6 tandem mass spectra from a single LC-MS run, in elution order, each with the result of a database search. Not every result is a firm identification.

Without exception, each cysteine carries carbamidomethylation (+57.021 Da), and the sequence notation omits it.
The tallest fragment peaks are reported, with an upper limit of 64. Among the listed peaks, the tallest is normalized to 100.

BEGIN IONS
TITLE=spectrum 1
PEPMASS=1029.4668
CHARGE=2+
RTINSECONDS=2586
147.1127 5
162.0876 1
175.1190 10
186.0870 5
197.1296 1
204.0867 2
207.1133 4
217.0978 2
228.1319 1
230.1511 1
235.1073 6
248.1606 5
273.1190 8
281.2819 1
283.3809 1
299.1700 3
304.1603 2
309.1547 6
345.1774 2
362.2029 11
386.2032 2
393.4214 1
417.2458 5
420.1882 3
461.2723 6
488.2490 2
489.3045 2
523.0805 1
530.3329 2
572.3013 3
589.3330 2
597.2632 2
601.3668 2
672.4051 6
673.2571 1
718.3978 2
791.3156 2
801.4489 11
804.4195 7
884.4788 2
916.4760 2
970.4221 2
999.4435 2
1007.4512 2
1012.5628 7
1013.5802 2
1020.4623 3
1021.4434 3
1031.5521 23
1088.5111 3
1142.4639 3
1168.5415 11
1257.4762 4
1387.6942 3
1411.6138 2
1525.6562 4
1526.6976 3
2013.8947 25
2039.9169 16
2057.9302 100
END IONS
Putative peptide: TTTTNTQAEGDDEAALLER and a sodium ion in place of a proton (+21.982 Da), position not fixed by the fragments
Estimated confidence: 90%
Also possible: none in contention
Assignments: 175.1190 [y1], 304.1603 [y2], 417.2458 [y3], 530.3329 [y4], 601.3668 [y5], 672.4051 [y6], 801.4489 [y7], 916.4760 [y8], 970.4221 [b9], 1020.4623 [p-H2O^2], 1088.5111 [y10], 1142.4639 [b11], 1257.4762 [b12], 2057.9302 [p]

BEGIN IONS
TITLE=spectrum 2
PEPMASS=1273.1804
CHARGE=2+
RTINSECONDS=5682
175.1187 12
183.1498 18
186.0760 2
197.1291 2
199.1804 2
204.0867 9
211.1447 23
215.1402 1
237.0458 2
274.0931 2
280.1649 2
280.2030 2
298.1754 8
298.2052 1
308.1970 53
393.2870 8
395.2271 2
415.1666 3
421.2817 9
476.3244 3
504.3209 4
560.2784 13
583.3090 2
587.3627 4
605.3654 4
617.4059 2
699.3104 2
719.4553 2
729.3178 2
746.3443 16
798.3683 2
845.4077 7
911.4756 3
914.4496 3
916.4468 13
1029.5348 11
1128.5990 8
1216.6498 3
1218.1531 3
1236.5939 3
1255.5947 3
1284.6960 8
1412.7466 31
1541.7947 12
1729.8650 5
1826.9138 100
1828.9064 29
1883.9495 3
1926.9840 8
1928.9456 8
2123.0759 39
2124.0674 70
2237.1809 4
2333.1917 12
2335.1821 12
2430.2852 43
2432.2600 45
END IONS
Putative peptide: LPPLPVTPGMEGAGVVIAVGEGVNDR with an M+1 precursor
Estimated confidence: 99%
Also possible: none in contention
Assignments: 175.1187 [y1], 183.1498 [a2], 197.1291 [int(PV)], 211.1447 [b2], 280.1649 [int(PVT-H2O)], 280.2030 [a3], 298.1754 [int(PVT)], 308.1970 [b3], 393.2870 [a4], 395.2271 [int(PVTP)], 415.1666 [int(PGME)], 421.2817 [b4], 504.3209 [int(PPLPV)], 560.2784 [y5], 605.3654 [int(PPLPVT)], 617.4059 [b6], 729.3178 [y7-NH3], 746.3443 [y7], 845.4077 [y8], 916.4468 [y9], 1029.5348 [y10], 1128.5990 [y11], 1284.6960 [y13], 1412.7466 [y15], 1541.7947 [y16], 1729.8650 [y18], 1826.9138 [y19], 2124.0674 [y22], 2237.1809 [y23]

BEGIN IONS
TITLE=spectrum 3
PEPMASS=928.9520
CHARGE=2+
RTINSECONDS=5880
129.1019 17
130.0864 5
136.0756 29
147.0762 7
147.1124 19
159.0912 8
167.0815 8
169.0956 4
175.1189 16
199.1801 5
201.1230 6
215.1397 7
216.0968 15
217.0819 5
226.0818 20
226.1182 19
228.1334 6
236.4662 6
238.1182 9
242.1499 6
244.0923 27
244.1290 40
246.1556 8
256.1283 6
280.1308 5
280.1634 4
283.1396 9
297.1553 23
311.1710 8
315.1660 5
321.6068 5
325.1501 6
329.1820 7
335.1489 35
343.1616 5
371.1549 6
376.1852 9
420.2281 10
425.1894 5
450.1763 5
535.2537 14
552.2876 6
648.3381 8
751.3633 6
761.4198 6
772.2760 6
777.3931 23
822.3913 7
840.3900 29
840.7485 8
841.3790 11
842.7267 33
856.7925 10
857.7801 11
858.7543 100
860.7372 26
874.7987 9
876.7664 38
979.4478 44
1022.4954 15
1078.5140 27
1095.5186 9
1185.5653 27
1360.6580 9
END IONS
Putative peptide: ENVSQIYCTLLDCLK with an M+1 precursor
Estimated confidence: 98%
Also possible: none in contention
Assignments: 129.1019 [y1-H2O], 130.0864 [y1-NH3], 136.0756 [imm Y], 147.1124 [y1], 216.0968 [a2], 226.0818 [b2-H2O], 244.0923 [b2], 311.1710 [int(SQI-H2O)], 315.1660 [a3], 325.1501 [b3-H2O], 329.1820 [int(SQI)], 343.1616 [b3], 420.2281 [y3], 535.2537 [y4], 648.3381 [y5], 761.4198 [y6], 1022.4954 [y8], 1185.5653 [y9]

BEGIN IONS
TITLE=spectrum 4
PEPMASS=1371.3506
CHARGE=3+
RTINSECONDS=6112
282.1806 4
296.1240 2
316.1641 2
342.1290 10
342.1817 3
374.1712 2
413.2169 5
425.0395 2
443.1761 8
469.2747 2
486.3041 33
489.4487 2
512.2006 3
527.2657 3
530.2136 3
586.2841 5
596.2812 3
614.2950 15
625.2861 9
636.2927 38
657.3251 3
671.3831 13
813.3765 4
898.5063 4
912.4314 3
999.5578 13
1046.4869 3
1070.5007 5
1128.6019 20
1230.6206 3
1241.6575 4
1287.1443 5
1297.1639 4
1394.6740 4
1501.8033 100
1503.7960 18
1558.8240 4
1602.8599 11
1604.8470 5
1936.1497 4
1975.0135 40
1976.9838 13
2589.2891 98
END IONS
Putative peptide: VLSYPEDTSISTVEPPFANSPEFTPYLETNLGQPTIR with an M+2 precursor
Estimated confidence: 60%
Also possible: none in contention
Assignments: 282.1806 [b3-H2O], 316.1641 [int(PFA)], 342.1290 [int(PED)], 342.1817 [int(PPF)], 374.1712 [int(PEF)], 413.2169 [int(PPFA)], 443.1761 [int(PEDT)], 469.2747 [y4-NH3], 486.3041 [y4], 530.2136 [int(PEDTS)], 614.2950 [int(PPFANS)], 671.3831 [y6], 898.5063 [y8], 999.5578 [y9], 1128.6019 [y10], 1501.8033 [y13], 1602.8599 [y14], 2589.2891 [y23]

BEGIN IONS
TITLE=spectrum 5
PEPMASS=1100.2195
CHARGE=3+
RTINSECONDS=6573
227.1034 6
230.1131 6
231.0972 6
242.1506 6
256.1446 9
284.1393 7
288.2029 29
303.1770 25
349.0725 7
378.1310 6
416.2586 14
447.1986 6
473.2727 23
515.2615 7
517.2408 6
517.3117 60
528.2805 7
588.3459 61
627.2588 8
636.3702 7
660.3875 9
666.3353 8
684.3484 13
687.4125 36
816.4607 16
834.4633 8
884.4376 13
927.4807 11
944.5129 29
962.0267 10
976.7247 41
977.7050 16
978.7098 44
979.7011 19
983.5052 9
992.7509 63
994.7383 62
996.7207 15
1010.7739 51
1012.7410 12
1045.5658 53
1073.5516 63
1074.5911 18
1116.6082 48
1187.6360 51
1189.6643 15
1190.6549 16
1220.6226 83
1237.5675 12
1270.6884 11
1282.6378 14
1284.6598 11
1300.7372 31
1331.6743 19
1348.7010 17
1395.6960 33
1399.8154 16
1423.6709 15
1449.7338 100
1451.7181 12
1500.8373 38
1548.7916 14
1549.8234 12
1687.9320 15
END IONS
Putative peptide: LASTESILQEATSSMSLVTQFEQEVATLQR with an M+1 precursor
Estimated confidence: 80%
Also possible: LASTESILQ[Deamidated]EATSSMSLVTQFEQEVATLQR (prob. 10%)
The 1 Da shift has two readings: isotope or deamidation.
Assignments under the best match: 303.1770 [y2], 416.2586 [y3], 517.3117 [y4], 528.2805 [y9-H2O^2], 588.3459 [y5], 666.3353 [y11-NH3^2], 684.3484 [b7-H2O], 687.4125 [y6], 816.4607 [y7], 927.4807 [y8-NH3], 944.5129 [y8], 1073.5516 [y9], 1220.6226 [y10], 1331.6743 [b13], 1348.7010 [y11], 1449.7338 [y12], 1548.7916 [y13]

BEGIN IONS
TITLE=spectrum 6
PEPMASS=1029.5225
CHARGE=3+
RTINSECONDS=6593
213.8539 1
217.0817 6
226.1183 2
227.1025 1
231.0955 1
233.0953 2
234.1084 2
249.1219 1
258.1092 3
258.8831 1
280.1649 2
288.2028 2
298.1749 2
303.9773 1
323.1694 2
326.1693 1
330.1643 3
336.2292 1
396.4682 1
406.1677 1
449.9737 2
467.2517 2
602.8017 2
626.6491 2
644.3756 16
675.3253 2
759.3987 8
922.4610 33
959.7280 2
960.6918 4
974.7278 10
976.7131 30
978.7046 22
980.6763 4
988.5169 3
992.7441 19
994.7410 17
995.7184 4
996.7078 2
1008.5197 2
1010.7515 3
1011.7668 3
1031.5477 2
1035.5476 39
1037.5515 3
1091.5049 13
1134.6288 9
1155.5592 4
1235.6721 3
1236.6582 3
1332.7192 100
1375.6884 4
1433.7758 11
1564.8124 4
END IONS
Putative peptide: SELSGNFEQVILGM[Oxidation]MTPTVLYDVQELR with an M+1 precursor
Estimated confidence: 85%
Also possible: SELSGNFEQVILGMM[Oxidation]TPTVLYDVQELR with an M+1 precursor (prob. 5%)
Localization is not certain.
Assignments under the best match: 217.0817 [b2], 233.0953 [int(MT)], 258.1092 [int(EQ)], 280.1649 [int(PTV-H2O)], 288.2028 [y2], 298.1749 [int(PTV)], 330.1643 [b3], 644.3756 [y5], 759.3987 [y6], 922.4610 [y7], 1035.5476 [y8], 1091.5049 [b10], 1134.6288 [y9], 1235.6721 [y10], 1332.7192 [y11], 1433.7758 [y12], 1564.8124 [y13]

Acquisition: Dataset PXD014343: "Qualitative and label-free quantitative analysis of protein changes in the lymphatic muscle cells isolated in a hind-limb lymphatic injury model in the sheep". This sample is of Ovis aries origin. Proteolytic enzyme: trypsin. Mass spectrometer: Q Exactive.